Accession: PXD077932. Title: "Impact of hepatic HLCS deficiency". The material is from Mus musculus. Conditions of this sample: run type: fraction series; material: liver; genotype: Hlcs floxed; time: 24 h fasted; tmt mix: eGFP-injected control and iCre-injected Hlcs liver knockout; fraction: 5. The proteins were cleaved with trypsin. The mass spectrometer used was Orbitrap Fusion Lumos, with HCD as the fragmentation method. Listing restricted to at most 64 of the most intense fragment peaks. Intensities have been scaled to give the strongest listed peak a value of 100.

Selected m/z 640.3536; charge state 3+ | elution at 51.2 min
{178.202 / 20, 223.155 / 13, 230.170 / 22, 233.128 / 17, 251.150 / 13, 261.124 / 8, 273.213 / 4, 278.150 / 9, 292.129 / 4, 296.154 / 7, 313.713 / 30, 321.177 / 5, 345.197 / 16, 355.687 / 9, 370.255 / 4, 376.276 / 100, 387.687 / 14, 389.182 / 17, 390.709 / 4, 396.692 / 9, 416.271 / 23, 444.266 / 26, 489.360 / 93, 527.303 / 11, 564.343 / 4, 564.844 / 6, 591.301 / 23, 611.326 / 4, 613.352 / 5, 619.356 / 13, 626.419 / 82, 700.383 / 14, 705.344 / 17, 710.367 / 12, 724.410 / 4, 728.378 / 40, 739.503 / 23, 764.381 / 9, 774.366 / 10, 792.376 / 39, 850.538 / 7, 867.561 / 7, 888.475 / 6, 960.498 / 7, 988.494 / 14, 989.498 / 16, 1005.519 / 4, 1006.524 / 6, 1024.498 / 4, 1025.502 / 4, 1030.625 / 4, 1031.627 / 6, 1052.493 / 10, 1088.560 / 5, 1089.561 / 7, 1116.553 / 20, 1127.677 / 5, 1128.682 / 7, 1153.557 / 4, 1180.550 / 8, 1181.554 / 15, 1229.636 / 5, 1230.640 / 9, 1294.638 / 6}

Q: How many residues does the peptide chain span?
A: Length: 12 residues.

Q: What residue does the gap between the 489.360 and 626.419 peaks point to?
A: A residue mass of 137.059, that of histidine (H), matches the observed gap of 137.059.

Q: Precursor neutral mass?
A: Taking the proton mass 1.00728 off the m/z and then multiplying by 3 gives 1918.039 Da.

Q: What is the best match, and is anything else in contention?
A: [TMT6plex]-DVM[Oxidation]NSPYQIHIK[TMT6plex], probability 99%

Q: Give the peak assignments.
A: y1 376.28, y2 489.36, y3 626.42, y3(2+) 313.71, y4 739.50, y4(2+) 370.26, y5 867.56, y6 1030.63, y7 1127.68, y7(2+) 564.34, b1 345.20, b2 444.27, b3 591.30, b4 705.34, b5 792.38, b7 1052.49, b8 1180.55, y5-NH3 850.54, b3-CH4SO 527.30, b5-CH4SO 728.38, b5-H2O 774.37, b7-CH4SO 988.49, b8-CH4SO 1116.55, b9-CH4SO 1229.64, a2 416.27, a5 764.38, a7 1024.50, internal IH-CO 223.16, internal PY-CO 233.13, internal IH 251.15, internal PY 261.12, internal YQ 292.13, internal PYQ 389.18, cleaved tag 230.17, b7-CH4SO isotope 989.50, a7 isotope 1025.50, y7 isotope 1128.68

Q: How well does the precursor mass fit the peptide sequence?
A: The expected m/z is 640.3535, making the error +0.1 ppm.